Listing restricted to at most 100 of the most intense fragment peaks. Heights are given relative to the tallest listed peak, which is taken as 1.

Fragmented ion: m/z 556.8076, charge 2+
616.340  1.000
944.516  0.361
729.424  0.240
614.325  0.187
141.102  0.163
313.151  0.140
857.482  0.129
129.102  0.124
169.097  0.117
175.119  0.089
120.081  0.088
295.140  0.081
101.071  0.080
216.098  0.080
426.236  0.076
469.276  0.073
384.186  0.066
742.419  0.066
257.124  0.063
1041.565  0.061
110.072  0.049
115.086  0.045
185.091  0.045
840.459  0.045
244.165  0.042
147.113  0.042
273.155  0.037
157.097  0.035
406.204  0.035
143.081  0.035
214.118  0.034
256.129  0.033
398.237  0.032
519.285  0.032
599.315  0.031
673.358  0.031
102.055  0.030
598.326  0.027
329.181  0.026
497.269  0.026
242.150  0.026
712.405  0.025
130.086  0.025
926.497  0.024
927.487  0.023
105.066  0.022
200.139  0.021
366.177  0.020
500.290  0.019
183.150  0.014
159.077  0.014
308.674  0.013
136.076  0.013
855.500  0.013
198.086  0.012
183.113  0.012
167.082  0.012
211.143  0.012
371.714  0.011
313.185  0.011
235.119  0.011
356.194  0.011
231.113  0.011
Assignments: 175.119 is y(1)+, 406.204 is y(4)+, 519.285 is y(5)+, 616.340 is y(6)+, 308.674 is y(6)++, 729.424 is y(7)+, 857.482 is y(8)+, 944.516 is y(9)+, 1041.565 is y(10)+, 169.097 is b(2)+, 256.129 is b(3)+, 384.186 is b(4)+, 497.269 is b(5)+, 598.326 is y(6)-H2O+, 599.315 is y(6)-NH3+, 840.459 is y(8)-NH3+, 926.497 is y(9)-H2O+, 927.487 is y(9)-NH3+, 366.177 is b(4)-H2O+, 141.102 is a(2)+, 356.194 is a(4)+, 469.276 is a(5)+, 157.097 is int. PS-CO, 167.082 is int. PS-H2O, 183.150 is int. LP-CO, 185.091 is int. PS, 198.086 is int. SQ-H2O, 211.143 is int. LP, 216.098 is int. SQ, 242.150 is int. QL, 295.140 is int. PSQ-H2O, 313.151 is int. PSQ, 329.181 is int. SQL, 426.236 is int. PSQL, 101.071 is Imm-Q
Candidate sequences: {"APSQLPLSGSR": 0.99}
Mods: none | Monoisotopic mass: 1111.5986 Da | From protein: Kinesin-like protein KIFC1 (KIFC1, Q9BW19) | Location: 24-34 | Organism: Homo sapiens

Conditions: The biological source of the sample is Homo sapiens. Sample details: strain: MCF7; material: whole cell lysate; extract: affinity pull-down on immobilised UNC0965 (biotinylated UNC0638). Proteins were digested with trypsin. Measurements were performed with Q Exactive as the instrument. These are deconvoluted peaks, so an ion of higher charge, the precursor included, can appear at its 1+ m/z.